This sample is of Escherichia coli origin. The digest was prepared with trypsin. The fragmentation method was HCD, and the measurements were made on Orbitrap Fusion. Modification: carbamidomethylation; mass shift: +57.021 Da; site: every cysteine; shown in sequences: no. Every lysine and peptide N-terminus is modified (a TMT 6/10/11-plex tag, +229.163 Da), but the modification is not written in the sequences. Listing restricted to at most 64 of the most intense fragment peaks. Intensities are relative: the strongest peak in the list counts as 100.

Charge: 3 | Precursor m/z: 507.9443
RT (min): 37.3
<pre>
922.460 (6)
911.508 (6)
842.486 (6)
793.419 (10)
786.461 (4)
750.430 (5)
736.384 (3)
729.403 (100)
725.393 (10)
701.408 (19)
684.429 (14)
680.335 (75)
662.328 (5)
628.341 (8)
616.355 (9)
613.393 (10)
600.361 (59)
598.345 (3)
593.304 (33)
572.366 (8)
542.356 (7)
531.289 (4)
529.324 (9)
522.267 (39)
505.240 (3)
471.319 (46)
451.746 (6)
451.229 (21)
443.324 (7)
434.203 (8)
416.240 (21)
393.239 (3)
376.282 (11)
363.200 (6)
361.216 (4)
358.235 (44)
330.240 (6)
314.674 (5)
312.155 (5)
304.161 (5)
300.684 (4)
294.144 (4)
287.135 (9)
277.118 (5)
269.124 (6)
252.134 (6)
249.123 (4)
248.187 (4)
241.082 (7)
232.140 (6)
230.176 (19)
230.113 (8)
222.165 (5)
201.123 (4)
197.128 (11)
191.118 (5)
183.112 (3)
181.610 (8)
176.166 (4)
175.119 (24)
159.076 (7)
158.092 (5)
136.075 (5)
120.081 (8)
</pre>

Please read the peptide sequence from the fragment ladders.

The precursor appears at m/z 507.9443 with charge 3+; its neutral mass is 1520.811 Da.

Beginning at water plus a proton (19.018), read the y ions from the C-terminus:
y1 175.119: +156.101 = R
y2 304.161: +129.042 = E
y3 451.229: +147.068 = F
y4 522.267: +71.038 = A
y5 593.304: +71.037 = A
y6 680.335: +87.031 = S
y7 793.419: +113.084 = L/I
y8 922.460: +129.041 = E
MH+ minus the last y ion: 599.36 = a stretch that the mass alone does not identify

b ladder as read from the N-terminus, with a proton (1.007) as the base:
b ion 600.361: +599.354 = a stretch that the mass alone does not identify
b ion 729.403: +129.042 = E
b ion 842.486: +113.083 = L/I

That gives [599.354 Da]ELSAAFER; these steps do not settle the rest. L is written for L/I.

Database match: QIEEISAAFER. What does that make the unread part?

The gap of 599.354 is (tmt)-QIE, calculated 599.348.
Calculated mass 1520.804 Da; observed 1520.811 Da.

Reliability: 0.99
Peaks accounted for:
175.12 y1
304.16 y2
451.23 y3
522.27 y4
593.30 y5
680.34 y6
793.42 y7
922.46 y8
600.36 b3
729.40 b4
842.49 b5
158.09 y1-NH3
287.14 y2-NH3
434.20 y3-NH3
505.24 y4-NH3
662.33 y6-H2O
911.51 b6-H2O
572.37 a3
159.08 int SA
183.11 int IS-H2O
201.12 int IS
230.11 int SAA
249.12 int FE-CO
277.12 int FE
120.08 imm. F